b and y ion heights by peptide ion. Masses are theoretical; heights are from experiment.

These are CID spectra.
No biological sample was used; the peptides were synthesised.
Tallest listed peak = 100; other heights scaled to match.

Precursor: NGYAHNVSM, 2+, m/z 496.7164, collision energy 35
756.342[100] b7
237.090[88] y2
294.134[67] y5^2
843.374[51] b8
422.191[40] b8^2
658.298[30] y6
335.135[22] b3
150.058[18] y1
411.184[13] y7^2
821.361[13] y7
439.695[11] y8^2
406.172[9] b4
450.202[7] y4
378.675[7] b7^2
336.159[7] y3
587.261[6] y5
657.274[4] b6
543.231[4] b5
172.072[3] b2
329.141[2] b6^2
878.383[1] y8
272.119[1] b5^2

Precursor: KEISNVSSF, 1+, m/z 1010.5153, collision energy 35
671.372[100] b6
845.436[62] b8
758.404[46] b7
458.261[11] b4
371.229[10] b3
572.304[8] b5
753.378[7] y7
882.420[6] y8
640.294[5] y6
553.262[3] y5
340.150[2] y3
439.219[1] y4

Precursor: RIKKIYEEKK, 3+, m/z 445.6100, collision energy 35
594.859[100] b9^2
530.811[52] b8^2
320.237[24] b5^2
263.695[19] b4^2
696.356[12] y5
526.382[10] b4
398.287[9] b3
405.224[9] y6^2
275.208[9] y2
401.769[9] b6^2
466.290[8] b7^2
147.113[6] y1
533.293[6] y4
533.319[6] y8^2
469.271[5] y7^2
639.466[5] b5
348.682[4] y5^2
809.440[4] y6
931.572[3] b7
404.250[3] y3
1060.615[3] b8
199.647[1] b3^2
270.192[1] b2
802.530[1] b6
589.861[1] y9^2
267.150[1] y4^2
1065.630[1] y8

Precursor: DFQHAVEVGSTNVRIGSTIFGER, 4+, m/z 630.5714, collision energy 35
617.849[100] y11^2
671.345[86] b19^3
508.251[75] y4
797.421[69] y15^2
720.367[42] b20^3
827.368[41] b7
827.421[41] b15^2
768.910[34] y14^2
674.870[32] y12^2
492.233[29] b9^2
564.972[22] y16^3
414.188[22] b7^2
361.183[22] y3
599.257[20] b5
570.957[20] b16^3
722.383[19] y6
949.971[19] b18^2
698.326[18] b6
450.249[18] y12^3
753.061[17] y21^3
770.879[15] b14^2
568.315[15] y10^2
855.932[14] b16^2
846.955[14] y16^2
1006.513[14] b19^2
725.394[13] y13^2
586.273[12] b11^2
926.437[10] b8
535.749[9] b10^2
739.375[8] b21^3
710.375[7] y20^3
782.389[7] b22^3
528.220[7] b4
643.294[6] b12^2
911.476[6] y17^2
512.943[6] y14^3
514.255[6] b14^3
254.629[6] y4^2
983.458[6] b9
349.666[5] b6^2
809.415[5] y7
899.448[5] b17^2
405.211[5] y7^2
599.967[4] b17^3
551.950[4] b15^3
692.828[4] b13^2
300.132[4] b5^2
490.264[4] y9^2
311.171[3] y5^2
866.437[3] y8
304.162[3] y2
391.161[3] b3
263.103[2] b2
379.212[2] y10^3
979.521[2] y9
412.235[2] y11^3
433.722[1] y8^2
1070.490[1] b10
633.650[1] b18^3
996.529[1] y19^2
1171.538[1] b11
1108.558[1] b21^2
181.095[1] y3^2
1135.622[1] y10
1285.581[1] b12
1202.622[1] y22^2
1384.649[1] b13

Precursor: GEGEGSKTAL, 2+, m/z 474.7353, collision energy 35
576.335[100] y6
762.399[90] y8
817.369[71] b9
187.071[52] b2
409.188[42] b9^2
373.135[41] b4
381.703[31] y8^2
746.332[23] b8
244.093[16] b3
705.378[15] y7
446.225[13] y9^2
432.282[13] y4
519.314[12] y5
203.139[11] y2
430.157[11] b5
304.187[9] y3
645.284[7] b7
517.189[6] b6
353.193[6] y7^2
260.160[3] y5^2
288.671[1] y6^2
323.146[1] b7^2

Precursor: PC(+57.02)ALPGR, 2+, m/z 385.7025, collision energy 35
513.314[100] y5
329.128[50] b3
329.193[50] y3
258.091[42] b2
442.212[38] b4
442.277[38] y4
673.345[31] y6
337.176[14] y6^2
232.140[2] y2
175.119[2] y1
596.286[1] b6
539.265[1] b5
257.161[1] y5^2

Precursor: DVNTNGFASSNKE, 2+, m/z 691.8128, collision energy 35
584.765[100] y11^2
564.262[83] y5
635.299[54] y6
839.389[44] y8
477.220[43] y9^2
477.230[43] y4
618.286[39] b12^2
1054.480[29] y10
544.236[28] b5
819.363[26] b8
953.432[25] y9
906.395[23] b9
1168.523[23] y11
601.258[21] b6
634.299[21] y12^2
430.193[17] b4
748.326[14] b7
390.198[12] y3
329.146[12] b3
1107.470[11] b11
276.155[10] y2
782.368[10] y7
1235.565[7] b12
993.427[6] b10
215.103[4] b2
420.198[1] y8^2

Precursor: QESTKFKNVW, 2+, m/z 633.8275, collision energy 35
531.783[100] b9^2
505.277[82] y8^2
205.097[60] y1
411.237[60] y6^2
1009.547[51] y8
258.108[46] b2
693.372[44] y5
546.303[36] y4
446.188[30] b4
574.283[22] b5
821.467[21] y6
1062.558[20] b9
849.446[19] b7
304.166[19] y2
345.140[17] b3
418.208[16] y3
922.515[14] y7
721.352[11] b6
347.190[10] y5^2
425.227[10] b7^2
482.248[8] b8^2
361.179[6] b6^2
1138.589[3] y9
963.489[3] b8

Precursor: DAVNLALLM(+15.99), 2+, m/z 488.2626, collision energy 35
392.221[100] y3
463.258[97] y4
584.304[79] b6
513.267[58] b5
279.137[39] y2
810.472[34] b8
697.388[29] b7
166.053[26] y1
690.385[21] y6
400.183[10] b4
576.343[9] y5
286.140[8] b3
187.071[6] b2
789.454[5] y7

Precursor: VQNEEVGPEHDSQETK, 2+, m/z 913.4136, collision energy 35
1127.496[100] y10
1070.475[33] y9
1226.565[32] y11
799.850[28] y14^2
592.294[19] y5
1234.533[17] b11
844.380[16] y7
1578.667[11] b14
1355.607[11] y12
707.321[10] y6
1119.506[8] b10
1598.693[7] y14
600.262[6] b5
699.331[6] b6
1449.624[5] b13
840.361[4] b15^2
1321.566[3] b12
863.879[3] y15^2
982.448[3] b9
756.352[3] b7
1484.650[3] y13
471.220[3] b4
742.829[3] y13^2
973.422[2] y8
678.307[2] y12^2
342.177[2] b3
613.786[1] y11^2
789.837[1] b14^2
1679.714[1] b15
377.203[1] y3
505.262[1] y4
564.252[1] y10^2
725.316[1] b13^2
487.215[1] y8^2
535.741[1] y9^2
853.405[1] b8
661.286[1] b12^2
560.257[1] b10^2
617.770[1] b11^2